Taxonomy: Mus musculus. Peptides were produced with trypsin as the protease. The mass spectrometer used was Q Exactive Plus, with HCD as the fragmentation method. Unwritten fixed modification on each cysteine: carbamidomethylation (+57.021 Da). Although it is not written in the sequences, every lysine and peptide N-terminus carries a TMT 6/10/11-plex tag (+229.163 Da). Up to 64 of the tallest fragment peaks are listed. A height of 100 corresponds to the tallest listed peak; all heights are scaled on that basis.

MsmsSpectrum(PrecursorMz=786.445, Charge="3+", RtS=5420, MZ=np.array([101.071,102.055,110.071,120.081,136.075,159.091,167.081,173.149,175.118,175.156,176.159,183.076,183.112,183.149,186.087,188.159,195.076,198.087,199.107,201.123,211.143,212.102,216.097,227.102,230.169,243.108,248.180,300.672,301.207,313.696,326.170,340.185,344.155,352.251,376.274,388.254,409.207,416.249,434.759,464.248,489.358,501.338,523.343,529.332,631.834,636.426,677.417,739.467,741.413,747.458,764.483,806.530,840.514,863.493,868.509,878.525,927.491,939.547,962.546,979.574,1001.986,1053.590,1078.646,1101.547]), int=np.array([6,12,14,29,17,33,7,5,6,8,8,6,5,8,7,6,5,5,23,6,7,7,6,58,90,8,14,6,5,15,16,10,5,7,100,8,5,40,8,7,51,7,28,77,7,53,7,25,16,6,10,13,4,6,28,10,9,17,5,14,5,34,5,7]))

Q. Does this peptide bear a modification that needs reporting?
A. No modification to report.

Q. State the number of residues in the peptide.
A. Peptide length = 16 residues.

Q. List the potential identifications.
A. WLPLEANPEVTNQFLK (firm, 99%)

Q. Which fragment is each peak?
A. 101.071: immonium Q, 102.055: immonium E, 120.081: immonium F, 159.091: immonium W, 183.112: internal VT-18, 183.149: internal LP-28, 186.087: internal AN, 198.087: internal TN-18, 199.107: internal PE-28, 201.123: internal VT, 211.143: internal LP, 212.102: internal NP, 216.097: internal TN, 227.102: internal PE, 230.169: tag ion, 243.108: internal NQ, 326.170: internal PEV, 340.185: internal PLE, 344.155: internal TNQ, 376.274: y1, 388.254: a1, 416.249: b1, 489.358: y2, 501.338: a2, 529.332: b2, 636.426: y3, 739.467: b4, 747.458: y4-17, 764.483: y4, 840.514: a5, 868.509: b5, 878.525: y5, 939.547: b6, 962.546: y6-17, 979.574: y6, 1053.590: b7, 1078.646: y7

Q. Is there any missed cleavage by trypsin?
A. Missed sites: 0.

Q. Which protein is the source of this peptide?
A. Ubiquitin carboxyl-terminal hydrolase isozyme L3 (Uchl3, Q9JKB1), residues 6 to 21 (shared; other genes: 1).